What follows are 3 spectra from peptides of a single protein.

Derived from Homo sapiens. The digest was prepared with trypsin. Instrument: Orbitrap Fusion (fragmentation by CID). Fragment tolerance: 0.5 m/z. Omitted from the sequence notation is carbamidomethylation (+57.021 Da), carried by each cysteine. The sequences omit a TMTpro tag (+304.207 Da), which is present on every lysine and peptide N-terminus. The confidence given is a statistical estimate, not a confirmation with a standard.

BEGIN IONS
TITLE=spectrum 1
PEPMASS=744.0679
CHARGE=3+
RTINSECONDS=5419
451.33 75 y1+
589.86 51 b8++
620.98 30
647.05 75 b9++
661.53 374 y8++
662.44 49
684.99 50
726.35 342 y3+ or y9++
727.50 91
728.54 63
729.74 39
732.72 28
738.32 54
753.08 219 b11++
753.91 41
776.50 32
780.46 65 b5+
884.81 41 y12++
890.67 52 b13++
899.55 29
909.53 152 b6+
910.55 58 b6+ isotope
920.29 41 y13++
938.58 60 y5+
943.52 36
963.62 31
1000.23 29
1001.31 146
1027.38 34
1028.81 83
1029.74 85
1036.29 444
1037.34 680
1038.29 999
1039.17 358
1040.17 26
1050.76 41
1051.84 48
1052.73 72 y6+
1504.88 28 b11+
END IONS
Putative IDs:
1. SASTEELRNPDFQK (confidence 99%)

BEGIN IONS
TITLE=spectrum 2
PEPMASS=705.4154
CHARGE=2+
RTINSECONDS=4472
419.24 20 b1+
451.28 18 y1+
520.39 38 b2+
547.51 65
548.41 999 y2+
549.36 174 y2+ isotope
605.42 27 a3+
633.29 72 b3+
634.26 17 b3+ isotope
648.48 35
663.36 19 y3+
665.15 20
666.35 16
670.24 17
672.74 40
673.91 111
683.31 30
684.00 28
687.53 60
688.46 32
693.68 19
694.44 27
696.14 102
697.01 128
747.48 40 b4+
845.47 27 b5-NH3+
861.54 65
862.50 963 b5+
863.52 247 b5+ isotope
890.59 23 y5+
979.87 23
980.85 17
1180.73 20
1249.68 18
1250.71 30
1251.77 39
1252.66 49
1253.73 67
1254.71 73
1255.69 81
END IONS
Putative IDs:
1. NTINDPK (confidence 98%)

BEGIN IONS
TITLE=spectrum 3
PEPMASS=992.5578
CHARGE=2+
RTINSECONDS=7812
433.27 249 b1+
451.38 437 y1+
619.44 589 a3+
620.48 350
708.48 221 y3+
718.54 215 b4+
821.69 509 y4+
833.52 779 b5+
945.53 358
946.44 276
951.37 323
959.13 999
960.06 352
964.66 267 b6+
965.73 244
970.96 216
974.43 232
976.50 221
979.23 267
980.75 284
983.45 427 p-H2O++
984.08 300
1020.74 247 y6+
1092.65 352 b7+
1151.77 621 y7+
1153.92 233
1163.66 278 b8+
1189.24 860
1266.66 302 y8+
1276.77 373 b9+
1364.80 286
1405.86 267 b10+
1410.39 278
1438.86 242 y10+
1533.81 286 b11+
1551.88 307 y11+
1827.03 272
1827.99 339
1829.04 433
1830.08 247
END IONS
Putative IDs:
1. QLTADMQALEQK (confidence 99%)

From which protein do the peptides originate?
KN motif and ankyrin repeat domain-containing protein 1 (KANK1, Q14678).

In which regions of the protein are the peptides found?
QLTADMQALEQK (369-380), SASTEELRNPDFQK (879-892), NTINDPK (1098-1104).

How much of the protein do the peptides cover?
33 of 1352 residues (2%).